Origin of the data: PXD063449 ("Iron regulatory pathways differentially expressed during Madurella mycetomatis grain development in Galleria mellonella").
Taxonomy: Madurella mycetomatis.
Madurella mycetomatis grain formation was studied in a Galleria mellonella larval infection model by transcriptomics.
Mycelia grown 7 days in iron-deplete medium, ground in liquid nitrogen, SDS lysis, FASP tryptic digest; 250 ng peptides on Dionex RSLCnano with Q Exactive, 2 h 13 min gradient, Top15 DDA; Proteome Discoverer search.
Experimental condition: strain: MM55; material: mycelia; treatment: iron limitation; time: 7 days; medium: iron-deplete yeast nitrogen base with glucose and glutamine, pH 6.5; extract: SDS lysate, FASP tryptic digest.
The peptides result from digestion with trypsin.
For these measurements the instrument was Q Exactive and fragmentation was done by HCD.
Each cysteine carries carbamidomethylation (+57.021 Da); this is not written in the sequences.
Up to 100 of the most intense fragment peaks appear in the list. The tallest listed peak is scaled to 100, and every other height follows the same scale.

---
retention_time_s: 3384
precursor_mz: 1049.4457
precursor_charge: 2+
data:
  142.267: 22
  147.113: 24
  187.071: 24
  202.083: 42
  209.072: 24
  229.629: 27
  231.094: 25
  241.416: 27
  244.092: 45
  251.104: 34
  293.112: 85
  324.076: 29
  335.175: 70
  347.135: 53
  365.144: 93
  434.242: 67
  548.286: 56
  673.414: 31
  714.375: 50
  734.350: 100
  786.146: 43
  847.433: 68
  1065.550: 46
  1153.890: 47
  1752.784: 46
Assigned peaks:
- 147.11: y1 +K
- 335.18: y3 +GM
- 434.24: y4 +V
- 548.29: y5 +N
- 734.35: y7 +GE
- 847.43: y8 +L
- 1065.55: y10 +FA
- 202.08: b2 +NS
- 365.14: b3 +Y
- 347.14: b3-H2O
- 187.07: int GE
- 244.09: int EN
- 251.10: int SY
- 293.11: int YE
Likeliest peptide: NSYEYECSFALGENVGMK - near certain, 99%
Theoretical neutral mass: 2096.8819 Da
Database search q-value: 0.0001
Source protein: Elongation factor 3 (MMYC01_209947, A0A175VSP3)
Location: 823-840
Taxon: Madurella mycetomatis